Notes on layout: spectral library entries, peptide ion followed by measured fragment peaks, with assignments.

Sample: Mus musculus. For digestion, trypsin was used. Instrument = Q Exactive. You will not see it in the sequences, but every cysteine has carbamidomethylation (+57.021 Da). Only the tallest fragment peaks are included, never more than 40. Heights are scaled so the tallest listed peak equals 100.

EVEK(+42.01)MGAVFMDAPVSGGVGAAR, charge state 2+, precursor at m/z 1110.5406
117.167 3
126.091 24 immonium K(ac)-17
155.993 3
175.119 5 y1
214.562 11
229.118 3 b2
282.144 5 EK(+42.01)-18 internal
300.154 28 EK(+42.01) internal
357.176 4
374.212 10 y4
375.186 3
399.222 5 VEK(+42.01) internal
431.195 5 EK(+42.01)M internal
470.203 4
492.242 3
510.258 19 b4-18
528.265 10 b4
538.015 3
587.324 5 y7
640.194 3
658.323 3
674.357 16 y8
698.316 15 b6-18
769.351 4 b7-18
787.366 5 b7
870.477 51 y10
886.429 4 b8
941.513 62 y11
989.085 3
1004.590 4
1056.542 25 y12
1088.503 3
1187.576 44 y13
1334.649 100 y14
1433.721 37 y15
1504.750 8 y16
1561.767 46 y17
1692.813 17 y18
1905.071 4
1914.936 5
Probability: 99%